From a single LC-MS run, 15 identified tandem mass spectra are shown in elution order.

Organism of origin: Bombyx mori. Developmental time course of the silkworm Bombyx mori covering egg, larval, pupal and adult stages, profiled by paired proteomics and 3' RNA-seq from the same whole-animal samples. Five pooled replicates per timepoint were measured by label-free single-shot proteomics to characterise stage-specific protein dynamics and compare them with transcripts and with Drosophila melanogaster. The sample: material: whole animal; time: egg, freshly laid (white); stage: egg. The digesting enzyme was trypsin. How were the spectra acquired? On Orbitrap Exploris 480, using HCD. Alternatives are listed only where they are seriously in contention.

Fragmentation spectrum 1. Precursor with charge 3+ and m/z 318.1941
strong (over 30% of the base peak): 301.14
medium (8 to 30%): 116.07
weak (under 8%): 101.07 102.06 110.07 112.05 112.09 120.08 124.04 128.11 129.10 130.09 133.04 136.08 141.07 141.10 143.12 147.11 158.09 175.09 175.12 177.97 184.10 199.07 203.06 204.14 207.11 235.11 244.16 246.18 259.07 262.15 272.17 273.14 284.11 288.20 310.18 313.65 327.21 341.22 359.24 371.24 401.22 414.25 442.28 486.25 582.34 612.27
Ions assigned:
y1: 175.12
y2: 272.17
y3: 371.24
y4: 442.28
b3: 414.25
b5: 582.34
y1-NH3: 158.09
imm E: 102.06
imm R-NH3: 112.09
Candidate sequences:
1. RKEPAVPR | probable, 90%
Backbone bonds with an ion: 5 of 7

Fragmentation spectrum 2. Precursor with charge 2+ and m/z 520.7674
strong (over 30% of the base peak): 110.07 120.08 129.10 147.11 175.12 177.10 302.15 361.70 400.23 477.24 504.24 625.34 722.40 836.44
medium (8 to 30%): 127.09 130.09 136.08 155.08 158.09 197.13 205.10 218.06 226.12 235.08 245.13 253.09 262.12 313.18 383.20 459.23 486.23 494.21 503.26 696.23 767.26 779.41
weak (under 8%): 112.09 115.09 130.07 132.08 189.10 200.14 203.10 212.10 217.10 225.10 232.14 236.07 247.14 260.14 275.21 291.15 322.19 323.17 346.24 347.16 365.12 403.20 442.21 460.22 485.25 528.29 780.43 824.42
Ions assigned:
y1: 175.12
y3: 400.23
y4: 528.29
y5: 625.34
y5(2+): 313.18
y6: 722.40
y6(2+): 361.70
y7: 779.41
y8: 836.44
b2: 205.10
b3: 262.12
y1-NH3: 158.09
y3-NH3: 383.20
a2: 177.10
internal-GP-CO: 127.09
internal-GP: 155.08
internal-GGP: 212.10
internal-PQ: 226.12
internal-PPQ: 323.17
imm R-NH3: 112.09
imm F: 120.08
Candidate sequences:
1. GFGGPPQPQR | secure, 99%
Backbone bonds with an ion: 7 of 9

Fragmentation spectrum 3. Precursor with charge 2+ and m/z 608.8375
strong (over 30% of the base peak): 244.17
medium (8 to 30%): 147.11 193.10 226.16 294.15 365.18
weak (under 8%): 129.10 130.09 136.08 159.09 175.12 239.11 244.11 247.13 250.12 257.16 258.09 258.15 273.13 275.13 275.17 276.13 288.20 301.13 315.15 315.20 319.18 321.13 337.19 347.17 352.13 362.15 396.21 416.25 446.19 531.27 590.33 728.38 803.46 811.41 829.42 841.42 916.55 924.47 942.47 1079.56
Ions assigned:
y1: 147.11
y2: 275.17
y7: 803.46
y8: 916.55
b2: 301.13
b6: 728.38
b7: 829.42
y1-H2O: 129.10
y1-NH3: 130.09
y2-H2O: 257.16
b3-H2O: 396.21
b7-H2O: 811.41
a2: 273.13
imm Y: 136.08
Candidate sequences:
1. HYLSLNTIQK | probable, 90%
Backbone bonds with an ion: 6 of 9

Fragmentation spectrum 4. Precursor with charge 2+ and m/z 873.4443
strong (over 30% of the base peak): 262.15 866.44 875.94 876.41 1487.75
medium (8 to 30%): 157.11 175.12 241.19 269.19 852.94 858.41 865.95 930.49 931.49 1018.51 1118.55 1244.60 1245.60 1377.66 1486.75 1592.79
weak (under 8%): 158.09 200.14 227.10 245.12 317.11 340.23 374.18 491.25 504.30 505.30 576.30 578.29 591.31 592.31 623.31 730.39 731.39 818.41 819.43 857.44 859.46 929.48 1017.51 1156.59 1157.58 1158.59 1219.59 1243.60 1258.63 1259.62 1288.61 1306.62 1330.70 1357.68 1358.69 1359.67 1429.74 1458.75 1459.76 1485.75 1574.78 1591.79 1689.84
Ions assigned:
y1: 175.12
y2: 262.15
y5: 591.31
b4: 504.30
b6: 730.39
b9: 929.48
b11(2+): 578.29
y1-H2O: 157.11
y1-NH3: 158.09
y2-NH3: 245.12
Candidate sequences:
1. RYALPEGAAPETVESR | probable, 90%
Backbone bonds with an ion: 6 of 15

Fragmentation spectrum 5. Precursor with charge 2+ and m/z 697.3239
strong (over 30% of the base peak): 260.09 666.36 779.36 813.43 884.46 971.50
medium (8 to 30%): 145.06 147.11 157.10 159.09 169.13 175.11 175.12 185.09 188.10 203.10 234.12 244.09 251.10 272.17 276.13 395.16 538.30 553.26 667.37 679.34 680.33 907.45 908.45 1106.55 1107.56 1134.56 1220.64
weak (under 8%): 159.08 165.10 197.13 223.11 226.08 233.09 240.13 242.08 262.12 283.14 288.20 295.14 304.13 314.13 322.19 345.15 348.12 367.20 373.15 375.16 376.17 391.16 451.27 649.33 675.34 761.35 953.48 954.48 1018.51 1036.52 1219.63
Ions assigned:
y1: 175.12
y2: 288.20
y3: 451.27
y4: 538.30
y5: 666.36
y6: 813.43
y7: 884.46
y8: 971.50
y9: 1134.56
b2: 145.06
b3: 260.09
y5-NH3: 649.33
y8-H2O: 953.48
b3-H2O: 242.08
internal-SA: 159.08
internal-YS-CO: 223.11
internal-YS-H2O: 233.09
internal-YS: 251.10
internal-FQ: 276.13
Candidate sequences:
1. SGDYSAFQSYIR | secure, 99%
Backbone bonds with an ion: 10 of 11
Probably mixed in: TTENFFQLAQKPEGEGYK/3 at m/z 696.34, with y1 147.11, b2 203.10, y3 367.20, y5 553.26, y7 779.36, y8 907.45, y10 1106.55, y11 1219.63

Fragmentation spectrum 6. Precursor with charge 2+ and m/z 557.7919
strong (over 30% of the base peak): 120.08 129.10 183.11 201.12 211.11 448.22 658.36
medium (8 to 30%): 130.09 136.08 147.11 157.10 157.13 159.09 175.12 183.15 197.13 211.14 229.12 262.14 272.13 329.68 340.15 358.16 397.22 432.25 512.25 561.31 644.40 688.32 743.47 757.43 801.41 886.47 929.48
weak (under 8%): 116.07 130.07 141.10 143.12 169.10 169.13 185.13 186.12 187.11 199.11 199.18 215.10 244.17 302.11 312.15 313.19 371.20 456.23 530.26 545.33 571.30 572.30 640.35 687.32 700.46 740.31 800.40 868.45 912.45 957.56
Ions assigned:
y1: 147.11
y2: 262.14
y3: 448.22
y4: 561.31
y5: 658.36
y5(2+): 329.68
y6: 757.43
y7: 886.47
b2: 229.12
b3: 358.16
y1-H2O: 129.10
y1-NH3: 130.09
y5-H2O: 640.35
y7-H2O: 868.45
b2-H2O: 211.11
b3-H2O: 340.15
a2: 201.12
internal-VP-CO: 169.13
internal-PI-CO: 183.15
internal-VP: 197.13
internal-PI: 211.14
internal-WD: 302.11
internal-PIW: 397.22
internal-PIWD: 512.25
imm W: 159.09
Candidate sequences:
1. EVEVPIWDK | secure, 99%
Backbone bonds with an ion: 7 of 8

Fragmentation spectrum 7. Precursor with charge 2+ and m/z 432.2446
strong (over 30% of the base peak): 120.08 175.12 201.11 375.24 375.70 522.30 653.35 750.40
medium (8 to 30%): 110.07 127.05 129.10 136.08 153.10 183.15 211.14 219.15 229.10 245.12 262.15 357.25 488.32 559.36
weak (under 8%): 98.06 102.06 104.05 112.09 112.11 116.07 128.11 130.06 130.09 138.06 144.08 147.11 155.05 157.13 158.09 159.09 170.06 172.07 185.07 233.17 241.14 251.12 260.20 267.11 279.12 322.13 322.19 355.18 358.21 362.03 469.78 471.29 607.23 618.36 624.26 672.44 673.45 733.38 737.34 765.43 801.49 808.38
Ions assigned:
y1: 175.12
y2: 262.15
y3: 375.24
y4: 522.30
y5: 653.35
y6: 750.40
y6(2+): 375.70
b2: 211.14
y1-NH3: 158.09
y2-NH3: 245.12
y3-NH3: 358.21
y6-NH3: 733.38
a2: 183.15
internal-PM-CO: 201.11
internal-PM: 229.10
internal-MF-CO: 251.12
internal-MF: 279.12
imm M: 104.05
imm R-NH3: 112.09
imm F: 120.08
Candidate sequences:
1. LPMFLSR | secure, 99%
Backbone bonds with an ion: 6 of 6
Probably mixed in: GNWHELAILSR/3 at m/z 432.57, with b2 172.07, y4 488.32, y5 559.36, b5 624.26, y6 672.44, b6 737.34, y7 801.49, b7 808.38

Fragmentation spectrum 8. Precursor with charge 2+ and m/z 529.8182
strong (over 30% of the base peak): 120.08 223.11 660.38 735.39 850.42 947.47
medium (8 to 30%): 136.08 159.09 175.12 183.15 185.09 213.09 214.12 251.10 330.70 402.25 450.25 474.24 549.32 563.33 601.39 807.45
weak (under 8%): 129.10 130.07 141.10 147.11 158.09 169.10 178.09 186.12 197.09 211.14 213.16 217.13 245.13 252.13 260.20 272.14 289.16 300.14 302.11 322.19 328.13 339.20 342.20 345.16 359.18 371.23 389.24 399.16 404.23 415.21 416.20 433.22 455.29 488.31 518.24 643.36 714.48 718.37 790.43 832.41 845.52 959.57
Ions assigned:
y1: 147.11
y2: 260.20
y3: 389.24
y4: 488.31
y5: 601.39
y6: 714.48
y7: 845.52
b2: 214.12
b3: 345.16
y1-H2O: 129.10
y3-H2O: 371.23
b2-NH3: 197.09
b3-NH3: 328.13
a2: 186.12
Candidate sequences:
1. VNMLIVELK | probable, 90%
Backbone bonds with an ion: 7 of 8
Probably mixed in: IPDWFLNR/2 at m/z 530.78, with y1 175.12, b2 211.14, y2 289.16, y3 402.25, y4 549.32, y5 735.39, y6 850.42, y7 947.47

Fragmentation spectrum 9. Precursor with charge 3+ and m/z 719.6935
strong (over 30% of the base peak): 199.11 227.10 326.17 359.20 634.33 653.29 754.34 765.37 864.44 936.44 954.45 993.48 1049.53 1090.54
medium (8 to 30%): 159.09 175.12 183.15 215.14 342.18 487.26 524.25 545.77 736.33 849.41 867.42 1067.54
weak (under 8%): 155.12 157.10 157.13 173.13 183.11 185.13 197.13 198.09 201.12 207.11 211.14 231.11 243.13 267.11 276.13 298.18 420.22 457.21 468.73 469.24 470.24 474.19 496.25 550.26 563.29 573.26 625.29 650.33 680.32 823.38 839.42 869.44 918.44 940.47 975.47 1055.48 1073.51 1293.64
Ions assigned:
y1: 175.12
y3: 359.20
y4: 487.26
y5: 634.33
y6: 765.37
y7: 864.44
y8: 993.48
y9: 1090.54
y9(2+): 545.77
b5: 524.25
b6: 653.29
b7: 754.34
b8: 867.42
b9: 954.45
b10: 1067.54
b12: 1293.64
y3-NH3: 342.18
y4-NH3: 470.24
y8-H2O: 975.47
y9-NH3: 1073.51
b7-H2O: 736.33
b8-H2O: 849.41
b9-H2O: 936.44
b9-H2O(2+): 468.73
b10-H2O: 1049.53
a5: 496.25
a6: 625.29
a8: 839.42
internal-IS-CO: 173.13
internal-IS-H2O: 183.11
internal-IP-CO: 183.15
internal-TI-H2O: 197.13
internal-PE-CO: 199.11
internal-IS: 201.12
internal-IP: 211.14
internal-TI: 215.14
internal-PE: 227.10
internal-VM: 231.11
internal-HE: 267.11
internal-FQ: 276.13
internal-SIP: 298.18
internal-PEV: 326.17
internal-PEVM: 457.21
Candidate sequences:
1. TGEVHETISIPEVMFQPSR | secure, 99%
Backbone bonds with an ion: 13 of 18

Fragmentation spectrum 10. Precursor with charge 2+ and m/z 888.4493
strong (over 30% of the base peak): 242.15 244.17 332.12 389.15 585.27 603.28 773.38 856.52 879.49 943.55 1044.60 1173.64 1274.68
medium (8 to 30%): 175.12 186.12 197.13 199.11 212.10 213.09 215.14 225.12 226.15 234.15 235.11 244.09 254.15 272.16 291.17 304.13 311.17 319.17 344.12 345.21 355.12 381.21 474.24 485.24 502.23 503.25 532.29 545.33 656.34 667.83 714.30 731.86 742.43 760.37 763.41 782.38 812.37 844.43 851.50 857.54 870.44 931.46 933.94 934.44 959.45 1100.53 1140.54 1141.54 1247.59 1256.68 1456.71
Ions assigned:
y2: 244.17
y3: 345.21
y5: 545.33
y8: 856.52
y9: 943.55
y10: 1044.60
y11: 1173.64
y12: 1274.68
b3: 332.12
b4: 389.15
b5: 502.23
b6: 603.28
y2-H2O: 226.15
y7-NH3: 742.43
y12-H2O: 1256.68
b6-H2O: 585.27
b7-H2O: 714.30
a3: 304.13
a5: 474.24
internal-LT-H2O: 197.13
internal-PT: 199.11
internal-LT: 215.14
internal-GLT-H2O: 254.15
internal-GLT: 272.16
Candidate sequences:
1. (pyro)-QGYGLTETSPTISLTPK | probable, 90%
Backbone bonds with an ion: 10 of 16

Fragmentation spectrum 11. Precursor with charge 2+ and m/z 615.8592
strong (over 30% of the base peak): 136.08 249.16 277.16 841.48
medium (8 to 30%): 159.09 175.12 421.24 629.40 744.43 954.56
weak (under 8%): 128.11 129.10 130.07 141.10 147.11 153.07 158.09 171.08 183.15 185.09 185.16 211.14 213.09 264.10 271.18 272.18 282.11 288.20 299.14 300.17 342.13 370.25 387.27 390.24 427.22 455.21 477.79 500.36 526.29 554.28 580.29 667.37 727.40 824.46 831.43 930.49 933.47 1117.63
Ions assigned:
y1: 175.12
y2: 288.20
y3: 387.27
y4: 500.36
y5: 629.40
y6: 744.43
y7: 841.48
y7(2+): 421.24
y8: 954.56
y8(2+): 477.79
y9: 1117.63
b2: 277.16
b3: 390.24
y1-NH3: 158.09
y2-NH3: 271.18
y3-NH3: 370.25
y6-NH3: 727.40
y7-NH3: 824.46
a2: 249.16
internal-LP-CO: 183.15
internal-PD-CO: 185.09
internal-LP: 211.14
internal-PD: 213.09
internal-PDE: 342.13
internal-LPDE: 455.21
internal-PDEIV: 554.28
internal-PDEIVI: 667.37
imm Y: 136.08
Candidate sequences:
1. LYLPDEIVIR | secure, 99%
Backbone bonds with an ion: 9 of 9

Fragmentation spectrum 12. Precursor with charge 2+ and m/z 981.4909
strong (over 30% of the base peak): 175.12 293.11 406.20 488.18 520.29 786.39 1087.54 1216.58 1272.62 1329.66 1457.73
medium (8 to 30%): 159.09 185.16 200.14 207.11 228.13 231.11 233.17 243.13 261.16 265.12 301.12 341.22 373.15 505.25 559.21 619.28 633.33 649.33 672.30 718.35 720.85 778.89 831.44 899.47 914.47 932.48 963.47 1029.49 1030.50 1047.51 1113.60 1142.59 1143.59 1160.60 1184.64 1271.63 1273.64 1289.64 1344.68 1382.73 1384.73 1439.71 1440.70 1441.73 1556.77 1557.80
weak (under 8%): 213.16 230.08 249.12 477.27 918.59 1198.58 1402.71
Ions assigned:
y1: 175.12
y4: 520.29
y5: 649.33
y6: 786.39
y7: 899.47
y9: 1087.54
y10: 1216.58
y11: 1329.66
y12: 1457.73
y13: 1556.77
y13(2+): 778.89
b2: 293.11
b3: 406.20
b5: 633.33
b8: 932.48
y10-H2O: 1198.58
y12-H2O: 1439.71
y12-NH3: 1440.70
y12-NH3(2+): 720.85
b8-H2O: 914.47
a2: 265.12
internal-LV-CO: 185.16
internal-VQ-CO: 200.14
internal-LV: 213.16
internal-VQ: 228.13
internal-TF-H2O: 231.11
internal-EL: 243.13
internal-TF: 249.12
internal-LVQ: 341.22
Candidate sequences:
1. YELVQIEGMIHEPTFR | secure, 99%
Backbone bonds with an ion: 12 of 15

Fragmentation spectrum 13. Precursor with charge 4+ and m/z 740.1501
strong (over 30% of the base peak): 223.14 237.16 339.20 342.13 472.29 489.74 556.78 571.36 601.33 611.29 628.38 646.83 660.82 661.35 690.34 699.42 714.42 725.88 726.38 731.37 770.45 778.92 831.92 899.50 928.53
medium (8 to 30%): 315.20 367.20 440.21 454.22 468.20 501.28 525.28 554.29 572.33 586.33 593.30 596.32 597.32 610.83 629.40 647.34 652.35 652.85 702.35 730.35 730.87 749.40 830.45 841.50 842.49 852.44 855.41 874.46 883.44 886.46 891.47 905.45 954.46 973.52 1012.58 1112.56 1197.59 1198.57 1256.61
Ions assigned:
y4: 472.29
y5: 601.33
y6: 714.42
y8: 899.50
y9: 1012.58
b4: 468.20
b8: 874.46
b14(2+): 778.92
b15(2+): 852.44
b17(2+): 973.52
a4: 440.21
Candidate sequences:
1. VC(cam)AHPPVLKPSEQLFIELGQLEPSLR | probable, 90%
Backbone bonds with an ion: 9 of 25

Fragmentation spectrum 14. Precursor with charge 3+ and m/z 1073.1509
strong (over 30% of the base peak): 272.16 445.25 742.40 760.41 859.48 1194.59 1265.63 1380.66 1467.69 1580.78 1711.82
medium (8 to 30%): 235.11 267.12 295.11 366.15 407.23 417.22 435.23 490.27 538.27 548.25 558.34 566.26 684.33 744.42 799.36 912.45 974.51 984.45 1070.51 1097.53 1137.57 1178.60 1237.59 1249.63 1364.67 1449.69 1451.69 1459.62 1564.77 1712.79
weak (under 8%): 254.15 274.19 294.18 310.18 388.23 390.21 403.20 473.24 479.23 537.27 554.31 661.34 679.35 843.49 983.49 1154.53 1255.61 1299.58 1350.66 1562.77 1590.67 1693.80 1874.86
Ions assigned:
y2: 294.18
y4: 537.27
y5: 684.33
y6: 799.36
y7: 912.45
y8: 983.49
y9: 1070.51
y11: 1299.58
y12: 1459.62
y13: 1590.67
b9: 984.45
b10: 1097.53
b11: 1154.53
b12: 1255.61
b12-H2O: 1237.59
b13-H2O: 1350.66
Candidate sequences:
1. AAEFDALHEIGTIC(cam)VMC(cam)NDSAIDFNEFK | probable, 90%
Backbone bonds with an ion: 14 of 27
Probably mixed in: SLAYM(ox)LSDAGYDVWLGNVR/2 at m/z 1073.52, with b3 272.16, y2 274.19, y3 388.23, b4 435.23, y4 445.25, y5 558.34, y6 744.42, y7 843.49, y10 1178.60, y11 1249.63, y12 1364.67, y13 1451.69, y14 1564.77, y15 1711.82

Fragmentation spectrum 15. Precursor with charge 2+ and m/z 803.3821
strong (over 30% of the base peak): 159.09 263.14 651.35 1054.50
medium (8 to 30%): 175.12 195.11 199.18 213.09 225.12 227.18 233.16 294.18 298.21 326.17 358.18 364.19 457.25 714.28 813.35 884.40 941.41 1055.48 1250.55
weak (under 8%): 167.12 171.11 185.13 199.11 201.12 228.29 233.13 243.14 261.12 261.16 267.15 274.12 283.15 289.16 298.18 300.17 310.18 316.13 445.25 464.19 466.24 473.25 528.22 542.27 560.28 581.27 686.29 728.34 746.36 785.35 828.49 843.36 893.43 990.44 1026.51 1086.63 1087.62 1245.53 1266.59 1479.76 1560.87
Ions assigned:
y1: 175.12
y4: 466.24
y5: 581.27
y7: 843.36
y8: 990.44
y10: 1250.55
b2: 243.14
b2-H2O: 225.12
Candidate sequences:
1. (ac)-SLLPYFFDDFGSR | probable, 90%
Backbone bonds with an ion: 7 of 12